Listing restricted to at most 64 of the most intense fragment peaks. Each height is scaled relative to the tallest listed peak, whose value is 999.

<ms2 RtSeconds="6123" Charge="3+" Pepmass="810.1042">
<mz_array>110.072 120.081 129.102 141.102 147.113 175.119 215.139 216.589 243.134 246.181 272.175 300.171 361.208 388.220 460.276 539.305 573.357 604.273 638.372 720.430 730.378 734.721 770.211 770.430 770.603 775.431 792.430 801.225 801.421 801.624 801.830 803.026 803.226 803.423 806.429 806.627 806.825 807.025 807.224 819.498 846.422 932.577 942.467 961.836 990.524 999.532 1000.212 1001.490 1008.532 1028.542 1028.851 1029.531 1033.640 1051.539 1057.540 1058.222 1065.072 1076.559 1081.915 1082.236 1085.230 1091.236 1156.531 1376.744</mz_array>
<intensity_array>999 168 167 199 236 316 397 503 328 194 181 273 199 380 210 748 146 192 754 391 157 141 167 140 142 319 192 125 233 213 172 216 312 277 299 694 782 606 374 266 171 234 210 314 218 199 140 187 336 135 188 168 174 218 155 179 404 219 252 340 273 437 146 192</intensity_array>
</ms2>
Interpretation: IWLGLFDARTSLIPDSRDPQK
Match confidence: probable, 90%
Modifications: none
Monoisotopic mass: 2427.2910 Da
Mass error: -0.1 ppm
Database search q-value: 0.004
Protein: Arf-GAP domain and FG repeat-containing protein 2 (Agfg2, Q80WC7)
Protein's organism: Mus musculus
Neutral mass: 2427.291 Da
Assigned peaks:
1065.072,y19(2+)
1008.532,y18(2+)
300.171,b2
147.113,y1
942.467,y8
999.532,y18-H2O(2+)
792.430,y14(2+)
272.175,a2
120.081,imm(F)
129.102,y1-H2O
730.378,y6

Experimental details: Sample source (organism): Mus musculus. Recorded for this sample: strain: C57BL/10J; extract: SDS lysate, MED FASP LysC and trypsin digest. The digest was prepared with trypsin. Instrument = Q Exactive HF; fragmentation = HCD.